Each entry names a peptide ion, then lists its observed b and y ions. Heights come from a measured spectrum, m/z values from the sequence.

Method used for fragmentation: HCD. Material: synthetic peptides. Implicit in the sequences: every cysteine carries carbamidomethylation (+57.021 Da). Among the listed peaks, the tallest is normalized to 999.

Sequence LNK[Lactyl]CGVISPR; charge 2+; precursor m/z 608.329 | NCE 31
175.1190 999 y1
228.1343 235 b2
272.1717 547 y2
286.1818 12 y5 2+
359.2037 500 y3
428.2504 421 b3
472.2878 356 y4
571.3562 72 y5
628.3777 544 y6
857.4550 60 b7
944.4870 6 b8
988.5244 28 y8
1102.5674 29 y9

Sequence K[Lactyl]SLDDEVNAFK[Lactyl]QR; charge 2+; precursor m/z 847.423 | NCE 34
175.1190 999 y1
288.1554 167 b2
401.2395 106 b3
503.2936 147 y3
650.3621 271 y4
721.3992 608 y5
835.4421 335 y6
934.5105 179 y7
1063.5531 180 y8
1178.5801 223 y9
1293.6069 316 y10
1406.6910 211 y11
1493.7230 186 y12

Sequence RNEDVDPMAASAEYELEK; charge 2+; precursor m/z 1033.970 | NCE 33
147.1128 125 y1
276.1554 132 y2
389.2395 155 y3
400.1939 48 b3
514.7269 177 b9 2+
515.2208 185 b4
518.2820 99 y4
550.2455 96 b10 2+
681.3454 98 y5
693.8013 84 b13 2+
729.3162 999 b6
957.4095 88 b8
968.4571 81 y8
1028.4465 82 b9
1039.4943 49 y9
1099.4836 99 b10
1186.5157 46 b11
1257.5529 74 b12
1338.6246 146 y12
1386.5955 192 b13
1549.6587 47 b14
1678.7013 73 b15

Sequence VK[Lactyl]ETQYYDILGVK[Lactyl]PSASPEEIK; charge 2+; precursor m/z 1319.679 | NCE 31
147.1128 269 y1
260.1969 255 y2
300.1918 133 b2
389.2395 218 y3
429.2344 184 b3
518.2820 134 y4
530.2820 129 b4
615.3348 29 y5
702.3668 50 y6
713.8930 19 y13 2+
741.3798 20 b12 2+
821.4039 32 b6
957.4888 82 y9
1061.0411 37 b18 2+
1157.6049 825 y10
1212.5782 8 b9
1256.6732 238 y11
1313.6947 999 y12
1382.6838 28 b11
1426.7788 399 y13

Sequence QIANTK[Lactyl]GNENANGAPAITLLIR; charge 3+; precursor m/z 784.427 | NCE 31
175.1190 205 y1
242.1499 60 b2
288.2030 42 y2
313.1870 87 b3
401.2871 33 y3
427.2299 56 b4
448.8000 222 y8 2+
514.3712 31 y4
528.2776 44 b5
607.2940 15 b11 2+
615.4188 139 y5
692.8262 124 b13 2+
728.3937 95 b6
728.5029 82 y6
783.9335 89 y15 2+
799.5400 64 y7
896.5928 999 y8
899.4581 75 b8
967.6299 39 y9
1024.6514 135 y10
1028.5007 46 b9
1032.5397 9 b20 2+
1138.6942 80 y11
1142.5437 37 b10
1209.7313 39 y12
1213.5808 20 b11
1384.6451 7 b13
1452.8169 4 y14
1455.6823 5 b14

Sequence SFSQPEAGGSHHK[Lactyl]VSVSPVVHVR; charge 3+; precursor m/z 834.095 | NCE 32
175.1190 159 y1
235.1077 837 b2
322.1397 85 b3
353.7216 60 y6 2+
397.2376 98 y7 2+
411.2463 21 y3
450.1983 140 b4
510.3147 26 y4
609.3831 17 y5
706.4359 270 y6
711.8235 18 b13 2+
747.3308 27 b7
761.3577 65 b14 2+
793.4679 197 y7
820.4550 106 y14 2+
848.9657 32 y15 2+
854.4079 9 b16 2+
877.4764 38 y16 2+
892.5363 30 y8
912.9950 214 y17 2+
946.4503 7 b18 2+
977.5163 21 y18 2+
979.5684 136 y9
1026.0427 999 y19 2+
1078.6367 42 y10
1133.5880 144 y21 2+
1278.7528 109 y11
1415.8118 13 y12

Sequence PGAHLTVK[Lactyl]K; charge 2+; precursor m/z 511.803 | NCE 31
147.1128 999 y1
155.0815 237 b2
182.0924 86 b4 2+
226.1186 242 b3
289.1583 66 b6 2+
338.6925 13 b7 2+
347.2289 449 y2
363.1775 244 b4
399.2476 241 y6 2+
434.7662 112 y7 2+
438.7505 24 b8 2+
446.2973 66 y3
463.2769 370 y8 2+
476.2616 393 b5
547.3450 235 y4
577.3093 73 b6
660.4291 326 y5
676.3777 316 b7
797.4880 139 y6
868.5251 55 y7
876.4938 138 b8
925.5466 115 y8